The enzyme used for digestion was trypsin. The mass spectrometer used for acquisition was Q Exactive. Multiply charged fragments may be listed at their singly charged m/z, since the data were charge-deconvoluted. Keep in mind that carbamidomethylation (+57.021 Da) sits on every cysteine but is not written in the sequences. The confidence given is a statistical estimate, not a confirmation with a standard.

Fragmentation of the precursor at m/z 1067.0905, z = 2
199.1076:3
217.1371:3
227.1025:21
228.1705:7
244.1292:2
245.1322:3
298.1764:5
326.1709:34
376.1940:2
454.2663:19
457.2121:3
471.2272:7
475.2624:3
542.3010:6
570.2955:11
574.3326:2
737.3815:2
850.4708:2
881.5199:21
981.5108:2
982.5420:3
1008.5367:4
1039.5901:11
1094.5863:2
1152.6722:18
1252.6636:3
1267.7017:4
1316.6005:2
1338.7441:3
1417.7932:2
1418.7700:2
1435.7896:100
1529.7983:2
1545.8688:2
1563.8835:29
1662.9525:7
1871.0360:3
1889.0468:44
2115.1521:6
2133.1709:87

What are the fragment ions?
y3 (376.1940); y4 (475.2624); y5 (574.3326); y8 (881.5199); y10 (1039.5901); y11 (1152.6722); y12 (1267.7017); y13 (1338.7441); y14 (1435.7896); y15 (1563.8835); y16 (1662.9525); y18 (1889.0468); b2 (245.1322); b4 (471.2272); b5 (570.2955); b9 (981.5108); b10 (1094.5863); b12 (1252.6636); y14-NH3 (1418.7700); y15-H2O (1545.8688); y18-H2O (1871.0360); a2 (217.1371); a5 (542.3010); precursor (2133.1709); internal TP (199.1076); internal PE (227.1025); internal VK (228.1705); internal PEV (326.1709); internal PEVK (454.2663)

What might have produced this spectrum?
MLPEVKPADLGTPPIVVNSR (99%)

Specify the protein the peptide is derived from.
Tudor domain-containing protein (NEMVEDRAFT_v1g248415, A7T0X8), residues 161 to 180.

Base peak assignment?
The peak at m/z 1435.7896 belongs to y14, i.e. the last 14 residues (PADLGTPPIVVNSR), charge 1+.